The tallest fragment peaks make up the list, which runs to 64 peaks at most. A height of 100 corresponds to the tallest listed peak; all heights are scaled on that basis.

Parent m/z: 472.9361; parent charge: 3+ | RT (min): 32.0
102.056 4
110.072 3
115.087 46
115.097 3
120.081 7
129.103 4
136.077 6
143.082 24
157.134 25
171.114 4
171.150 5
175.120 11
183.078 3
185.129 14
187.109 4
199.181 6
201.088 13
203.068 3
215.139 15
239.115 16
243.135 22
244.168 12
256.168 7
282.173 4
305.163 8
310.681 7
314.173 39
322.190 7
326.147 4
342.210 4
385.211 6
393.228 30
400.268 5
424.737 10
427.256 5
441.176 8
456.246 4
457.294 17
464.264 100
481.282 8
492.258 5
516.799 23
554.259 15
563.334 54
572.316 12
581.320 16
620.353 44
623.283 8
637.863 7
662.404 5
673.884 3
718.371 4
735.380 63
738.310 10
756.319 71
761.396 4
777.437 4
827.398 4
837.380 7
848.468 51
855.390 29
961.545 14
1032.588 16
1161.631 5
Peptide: AALEALLDYGRPK [almost certain]
PTMs: none; Formula: C64H105N17O19; Theoretical neutral mass: 1415.7773 Da; Mass error: +6.5 ppm; Intensity explained: 55%; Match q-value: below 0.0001; Protein match: Bifunctional protein PyrR (pyrR, A0A4P6HQ41)
Peak assignments: {"y2": 244.168, "y3": 400.268, "y4": 457.294, "y5": 620.353, "y5++": 310.681, "y6": 735.380, "y7": 848.468, "y7++": 424.737, "y8": 961.545, "y8++": 481.282, "y9": 1032.588, "y9++": 516.799, "y10": 1161.631, "y10++": 581.320, "y11++": 637.863, "b2": 143.082, "b3": 256.168, "b4": 385.211, "b5": 456.246, "y1-H2O": 129.103, "y10-H2O++": 572.316, "a2": 115.087, "internal AL-CO": 157.134, "internal EA-H2O": 183.078, "internal AL": 185.129, "internal EA": 201.088, "internal LE-CO": 215.139, "internal LE": 243.135, "internal ALE": 314.173, "internal LEAL": 427.256, "imm E": 102.056, "imm Y": 136.077}
Probable co-eluting peptide: THSDLSDVVAAFR, 3+, precursor 473.24. Ions: y1 175.120, b2 239.115, y2 322.190, b3 326.147, y3 393.228, b4 441.176, y4 464.264, b5 554.259, y5 563.334, y6 662.404, b7 756.319, b8 855.390

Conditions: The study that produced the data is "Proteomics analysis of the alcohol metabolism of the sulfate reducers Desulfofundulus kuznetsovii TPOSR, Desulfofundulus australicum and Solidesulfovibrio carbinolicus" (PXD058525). The sample: material: cells; genotype: wild type; treatment: electron donor: methanol; dose: 20 mM; medium: sulfate basal medium with cobalt and vitamin B12; time: mid-exponential phase. Cleavage enzyme: trypsin. Precursors were fragmented using HCD; instrument: Orbitrap Exploris 480.